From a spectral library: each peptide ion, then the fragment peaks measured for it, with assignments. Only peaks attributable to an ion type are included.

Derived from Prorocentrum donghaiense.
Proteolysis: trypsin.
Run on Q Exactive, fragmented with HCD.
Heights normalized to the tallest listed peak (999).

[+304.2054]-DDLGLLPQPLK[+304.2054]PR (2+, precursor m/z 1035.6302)
(175.118 129)(y1+) (272.171 187)(y2+) (305.211 168)(whole tag) (420.235 610)(b1+) (535.266 719)(b2+) (648.338 149)(b3+) (705.372 180)(b4+) (818.454 581)(b5+)
(914.609 123)(y5+) (931.530 227)(b6+) (1139.719 999)(y7+) (1422.915 142)(y10+)
Estimated probability: 99%